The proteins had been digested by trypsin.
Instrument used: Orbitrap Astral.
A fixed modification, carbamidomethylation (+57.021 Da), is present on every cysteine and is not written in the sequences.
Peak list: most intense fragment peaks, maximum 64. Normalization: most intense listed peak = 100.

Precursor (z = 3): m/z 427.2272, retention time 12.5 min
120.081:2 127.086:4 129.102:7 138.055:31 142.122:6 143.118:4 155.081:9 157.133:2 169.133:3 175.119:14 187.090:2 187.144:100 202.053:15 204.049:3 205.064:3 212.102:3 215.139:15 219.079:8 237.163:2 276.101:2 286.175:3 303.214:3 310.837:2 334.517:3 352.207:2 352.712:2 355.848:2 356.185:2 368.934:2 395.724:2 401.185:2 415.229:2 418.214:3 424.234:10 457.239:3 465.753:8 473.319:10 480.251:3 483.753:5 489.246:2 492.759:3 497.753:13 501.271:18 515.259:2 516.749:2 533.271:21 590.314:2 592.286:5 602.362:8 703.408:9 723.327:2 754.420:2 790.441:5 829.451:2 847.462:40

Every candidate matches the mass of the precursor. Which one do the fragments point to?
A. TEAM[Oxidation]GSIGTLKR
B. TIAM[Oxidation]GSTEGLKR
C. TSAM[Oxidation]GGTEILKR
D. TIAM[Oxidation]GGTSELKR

B fits best.

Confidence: 99%
Peak annotations:
  175.119 y1+ +R
  303.214 y2+ +K
  473.319 y4+ +GL
  237.163 y4++
  602.362 y5+ +E
  703.408 y6+ +T
  352.207 y6++
  790.441 y7+ +S
  395.724 y7++
  847.462 y8+ +G
  424.234 y8++
  497.753 y9++ +M[Oxidation]
  533.271 y10++ +A
  355.848 y10+++
  215.139 b2+ +TI
  286.175 b3+ +A
  829.451 y8-H2O+
  415.229 y8-H2O++
  465.753 y9-CH4SO++
  501.271 y10-CH4SO++
  187.144 a2+
  205.064 M[Oxidation]G internal
  219.079 AM[Oxidation] internal
  276.101 AM[Oxidation]G internal
  356.185 y10+++ 13C